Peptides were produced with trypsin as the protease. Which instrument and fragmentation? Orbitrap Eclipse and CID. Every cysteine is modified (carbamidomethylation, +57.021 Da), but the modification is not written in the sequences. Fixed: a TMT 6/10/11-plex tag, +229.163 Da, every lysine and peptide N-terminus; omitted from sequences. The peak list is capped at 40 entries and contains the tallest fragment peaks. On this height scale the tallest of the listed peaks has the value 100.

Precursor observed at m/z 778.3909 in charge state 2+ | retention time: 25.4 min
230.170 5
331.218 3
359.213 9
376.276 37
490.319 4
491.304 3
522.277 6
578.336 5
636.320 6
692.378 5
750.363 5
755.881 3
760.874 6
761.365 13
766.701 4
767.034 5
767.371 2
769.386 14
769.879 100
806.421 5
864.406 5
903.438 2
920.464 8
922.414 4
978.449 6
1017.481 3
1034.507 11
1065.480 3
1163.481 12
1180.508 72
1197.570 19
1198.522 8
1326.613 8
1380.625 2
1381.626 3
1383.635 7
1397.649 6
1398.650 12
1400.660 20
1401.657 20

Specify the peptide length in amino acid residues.
Number of residues: 9.

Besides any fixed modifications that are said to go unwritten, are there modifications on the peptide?
No modifications to list.

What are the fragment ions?
mz,ion
230.170,cleaved tag
331.218,a1
359.213,b1
376.276,y1
491.304,y2
522.277,b2
578.336,y3
636.320,b3
692.378,y4
750.363,b4
769.386,p-H2O++
769.879,p-NH3++
806.421,y5
864.406,b5
903.438,y6-NH3
920.464,y6
978.449,b6
1017.481,y7-NH3
1034.507,y7
1065.480,b7
1163.481,b8-NH3
1180.508,b8
1197.570,y8

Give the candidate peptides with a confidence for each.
{"EYNNNNSDK": "very strong"}

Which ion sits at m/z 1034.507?
The ion observed at m/z 1034.507 is y7. It represents the last 7 residues (NNNNSDK), charge 1+.

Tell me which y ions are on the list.
y1, y2, y3, y4, y5, y6, y7 and y8.

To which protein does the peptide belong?
asparagine--tRNA ligase (PF3D7_0211800, O96198), residues 73 to 81.